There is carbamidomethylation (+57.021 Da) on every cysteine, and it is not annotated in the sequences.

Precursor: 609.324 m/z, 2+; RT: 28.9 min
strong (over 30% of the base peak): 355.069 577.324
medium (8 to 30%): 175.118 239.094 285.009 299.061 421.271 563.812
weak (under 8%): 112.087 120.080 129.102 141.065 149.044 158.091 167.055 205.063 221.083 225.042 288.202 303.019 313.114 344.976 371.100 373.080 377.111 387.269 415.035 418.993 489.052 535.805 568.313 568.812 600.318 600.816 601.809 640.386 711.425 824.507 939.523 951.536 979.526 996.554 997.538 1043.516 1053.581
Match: M(+15.99)GGDIANRVLR - 99%
Elemental formula: C49H88N18O16S; Monoisotopic mass: 1216.6346 Da; Matched intensity: 51%; Backbone bonds with an ion: 6 of 10; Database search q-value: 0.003; Species: Homo sapiens; Neutral mass: 1216.633 Da
Marked peaks:
- 112.087: imm. R-NH3
- 141.065: b2-CH4SO+
- 158.091: y1-NH3+
- 175.118: y1+
- 205.063: b2+
- 288.202: y2+
- 313.114: b4-CH4SO+
- 377.111: b4+
- 387.269: y3+
- 421.271: y7++
- 535.805: y10++
- 577.324: parent-CH4SO++
- 600.318: parent-H2O++
- 600.816: parent-H2O++ isotope
- 640.386: y5-NH3+
- 711.425: y6-NH3+
- 824.507: y7-NH3+
- 979.526: b10-CH4SO+
- 996.554: y9-NH3+
- 1053.581: y10-NH3+

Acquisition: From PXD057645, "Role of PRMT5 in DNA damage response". Species of origin: Homo sapiens. Digestion: trypsin. How were the spectra acquired? On Orbitrap Exploris 240, using HCD.